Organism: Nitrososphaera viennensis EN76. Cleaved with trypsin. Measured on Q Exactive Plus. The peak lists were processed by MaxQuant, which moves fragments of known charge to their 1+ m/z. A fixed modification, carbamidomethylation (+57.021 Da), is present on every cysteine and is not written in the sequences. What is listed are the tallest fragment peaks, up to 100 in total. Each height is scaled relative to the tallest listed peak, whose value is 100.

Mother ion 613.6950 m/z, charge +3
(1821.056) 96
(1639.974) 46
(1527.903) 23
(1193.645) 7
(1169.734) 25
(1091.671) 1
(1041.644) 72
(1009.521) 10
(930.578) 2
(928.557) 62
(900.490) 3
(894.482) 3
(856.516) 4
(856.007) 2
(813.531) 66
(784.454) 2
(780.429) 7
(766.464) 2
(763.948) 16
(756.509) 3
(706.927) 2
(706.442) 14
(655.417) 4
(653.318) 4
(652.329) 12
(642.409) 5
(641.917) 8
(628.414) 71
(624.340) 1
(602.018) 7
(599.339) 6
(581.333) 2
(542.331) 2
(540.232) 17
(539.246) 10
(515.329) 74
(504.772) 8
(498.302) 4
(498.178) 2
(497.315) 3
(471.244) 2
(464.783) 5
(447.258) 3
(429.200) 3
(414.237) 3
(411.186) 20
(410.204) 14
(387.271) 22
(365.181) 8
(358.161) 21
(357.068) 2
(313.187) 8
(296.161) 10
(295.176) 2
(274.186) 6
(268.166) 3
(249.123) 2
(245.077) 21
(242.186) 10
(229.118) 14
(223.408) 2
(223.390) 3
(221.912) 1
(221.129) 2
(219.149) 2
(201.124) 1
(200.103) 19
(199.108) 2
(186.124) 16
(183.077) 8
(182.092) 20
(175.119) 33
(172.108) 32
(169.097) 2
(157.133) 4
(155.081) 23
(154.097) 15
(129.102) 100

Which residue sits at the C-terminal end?
That is arginine (R).

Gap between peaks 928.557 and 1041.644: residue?
The residue matching the gap of 113.087 is leucine or isoleucine (L/I), residue mass 113.084.

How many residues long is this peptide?
16 residues in total.

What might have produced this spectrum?
QALDELKIDGKIQLVR - high

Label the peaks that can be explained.
| m/z | ion |
|---|---|
| 172.108 | a2 |
| 175.119 | y1 |
| 182.092 | b2-18 |
| 183.077 | b2-17 |
| 186.124 | internal GK |
| 200.103 | b2 |
| 201.124 | internal LD-28 |
| 229.118 | internal LD |
| 242.186 | internal LK |
| 245.077 | internal DE |
| 274.186 | y2 |
| 295.176 | b3-18 |
| 296.161 | b3-17 |
| 313.187 | b3 |
| 358.161 | internal LDE |
| 387.271 | y3 |
| 410.204 | b4-18 |
| 411.186 | b4-17 |
| 414.237 | internal KIDG |
| 429.200 | internal ALDE |
| 447.258 | b8-18^2+ |
| 464.783 | y8^2+ |
| 471.244 | internal LDEL |
| 498.302 | y4-17 |
| 504.772 | b9-18^2+ |
| 515.329 | y4 |
| 539.246 | b5-18 |
| 540.232 | b5-17 |
| 628.414 | y5 |
| 641.917 | y11^2+ |
| 652.329 | b6-18 |
| 653.318 | b6-17 |
| 706.442 | y12^2+ |
| 756.509 | y6 |
| 763.948 | y13^2+ |
| 780.429 | b7-18 |
| 813.531 | y7 |
| 856.007 | y15^2+ |
| 856.516 | y15^2+ M+1 |
| 928.557 | y8 |
| 1009.521 | b9-17 |
| 1041.644 | y9 |
| 1169.734 | y10 |
| 1193.645 | b11-18 |
| 1639.974 | y14 |

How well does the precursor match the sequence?
Calculated m/z: 613.6948; error: +0.3 ppm.

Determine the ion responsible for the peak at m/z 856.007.
The peak at m/z 856.007 comes from y15^2+, that is, the last 15 residues (ALDELKIDGKIQLVR), charge 2+.